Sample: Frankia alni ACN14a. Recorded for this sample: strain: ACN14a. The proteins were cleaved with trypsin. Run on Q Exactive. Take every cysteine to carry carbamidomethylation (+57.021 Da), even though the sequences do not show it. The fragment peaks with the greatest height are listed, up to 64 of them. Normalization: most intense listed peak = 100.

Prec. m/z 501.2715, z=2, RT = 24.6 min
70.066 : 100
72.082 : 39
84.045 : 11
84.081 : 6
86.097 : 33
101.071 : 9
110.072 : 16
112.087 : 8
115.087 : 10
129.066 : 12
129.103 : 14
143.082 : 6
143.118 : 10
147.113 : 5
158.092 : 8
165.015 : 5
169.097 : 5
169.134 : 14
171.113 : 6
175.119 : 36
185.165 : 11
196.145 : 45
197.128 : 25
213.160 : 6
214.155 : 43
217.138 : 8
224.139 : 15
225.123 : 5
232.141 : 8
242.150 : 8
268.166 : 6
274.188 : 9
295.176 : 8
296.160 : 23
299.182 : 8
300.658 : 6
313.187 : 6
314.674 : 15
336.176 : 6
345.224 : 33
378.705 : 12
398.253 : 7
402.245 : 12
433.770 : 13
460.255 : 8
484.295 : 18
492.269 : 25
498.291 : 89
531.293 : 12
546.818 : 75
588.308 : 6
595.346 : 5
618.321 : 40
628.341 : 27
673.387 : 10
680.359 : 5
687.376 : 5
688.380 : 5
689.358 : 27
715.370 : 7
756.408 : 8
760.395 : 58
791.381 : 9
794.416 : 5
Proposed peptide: QIAAGTDLGR
Confidence in the match: confident, 99%
Calculated mass: 1000.5302 Da
Bond coverage: 7 of 9
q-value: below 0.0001
Neutral mass: 1000.528 Da
Fragment matches: [(84.045, "imm. Q-NH3"), (86.097, "imm. L/I"), (101.071, "a1+"), (112.087, "imm. R-NH3"), (158.092, "y1-NH3+"), (175.119, "y1+"), (214.155, "a2+"), (224.139, "b2-H2O+"), (225.123, "b2-NH3+"), (232.141, "y2+"), (242.150, "b2+"), (295.176, "b3-H2O+"), (296.160, "b3-NH3+"), (300.658, "y6-H2O++"), (313.187, "b3+"), (336.176, "y7-H2O++"), (345.224, "y3+"), (460.255, "y4+"), (492.269, "precursor-H2O++"), (618.321, "y6+"), (689.358, "y7+"), (760.395, "y8+")]